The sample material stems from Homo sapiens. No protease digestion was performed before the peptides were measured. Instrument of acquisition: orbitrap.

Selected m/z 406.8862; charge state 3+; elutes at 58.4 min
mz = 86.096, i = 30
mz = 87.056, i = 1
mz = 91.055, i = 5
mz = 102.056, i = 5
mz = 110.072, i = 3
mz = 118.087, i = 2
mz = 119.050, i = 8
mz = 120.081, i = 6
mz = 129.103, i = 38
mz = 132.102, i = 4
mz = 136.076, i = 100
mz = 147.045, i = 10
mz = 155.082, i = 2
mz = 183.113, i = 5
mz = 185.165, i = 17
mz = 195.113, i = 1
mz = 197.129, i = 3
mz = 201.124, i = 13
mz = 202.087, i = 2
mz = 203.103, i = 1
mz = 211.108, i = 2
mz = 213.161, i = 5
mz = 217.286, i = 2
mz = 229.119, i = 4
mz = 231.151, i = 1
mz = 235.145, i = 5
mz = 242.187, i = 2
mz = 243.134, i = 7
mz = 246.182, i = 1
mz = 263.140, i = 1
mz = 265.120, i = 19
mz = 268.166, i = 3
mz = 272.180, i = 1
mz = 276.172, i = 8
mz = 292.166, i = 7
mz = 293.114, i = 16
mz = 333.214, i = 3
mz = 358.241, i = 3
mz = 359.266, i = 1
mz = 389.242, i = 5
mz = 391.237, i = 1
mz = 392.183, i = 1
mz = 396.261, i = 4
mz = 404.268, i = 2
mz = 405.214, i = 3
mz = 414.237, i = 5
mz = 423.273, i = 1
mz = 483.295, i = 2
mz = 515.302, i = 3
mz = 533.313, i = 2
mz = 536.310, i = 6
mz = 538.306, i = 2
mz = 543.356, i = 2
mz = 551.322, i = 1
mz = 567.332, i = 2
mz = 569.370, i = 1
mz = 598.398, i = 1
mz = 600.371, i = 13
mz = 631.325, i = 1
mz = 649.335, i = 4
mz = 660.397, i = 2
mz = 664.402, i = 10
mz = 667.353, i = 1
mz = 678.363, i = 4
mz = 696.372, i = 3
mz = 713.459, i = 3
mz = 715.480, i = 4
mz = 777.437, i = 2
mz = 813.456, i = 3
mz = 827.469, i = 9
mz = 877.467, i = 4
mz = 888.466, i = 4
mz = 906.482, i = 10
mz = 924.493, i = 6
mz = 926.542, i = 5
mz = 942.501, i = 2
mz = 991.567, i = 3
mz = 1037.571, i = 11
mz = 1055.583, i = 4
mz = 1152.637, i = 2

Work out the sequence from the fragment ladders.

The precursor is at m/z 406.8862, its charge is 3+, and its neutral mass is 1217.637 Da.

The y series goes from the C-terminus, and its starting value is water plus a proton (19.018):
y1 132.102: +113.084 = L/I
y3 389.242: +257.140 = maybe E + K, or R + T; order not shown
y4 536.310: +147.068 = F
y5 664.402: +128.092 = K
y6 827.469: +163.067 = Y
y7 926.542: +99.073 = V
y8 1055.583: +129.041 = E
From the final y ion to the whole peptide (MH+): 163.06 = Y

b series, N-terminal end first, starting from the mass of a proton (1.007):
b2 293.114: +292.107 = maybe E + Y; order not shown
b3 392.183: +99.069 = V

Putting the steps together: YEVYKF[gap 257.140]L. This is not a full sequence. Leu and Ile weigh the same, so both are written L.

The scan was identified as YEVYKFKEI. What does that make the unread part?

257.140 Da is KE, whose residues add up to 257.138.
Total: 1217.633 Da calculated, 1217.637 Da from the precursor.

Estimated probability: 99%
Assigned peaks:
- y1, 132.10
- y3, 389.24
- y4, 536.31
- y5, 664.40
- y6, 827.47
- y6²⁺, 414.24
- y7, 926.54
- y8, 1055.58
- b2, 293.11
- b3, 392.18
- y2-H2O, 243.13
- y8-H2O, 1037.57
- a2, 265.12
- int(EV-CO), 201.12
- int(EV-H2O), 211.11
- int(EV), 229.12
- int(VY-CO), 235.15
- int(VY), 263.14
- int(KF), 276.17
- int(YK), 292.17
- int(VYK), 391.24
- int(KFK), 404.27
- int(FKE), 405.21
- int(KFKE), 533.31
- int(VYKF), 538.31
- int(YKFK), 567.33
- L/I immonium, 86.10
- E immonium, 102.06
- F immonium, 120.08
- Y immonium, 136.08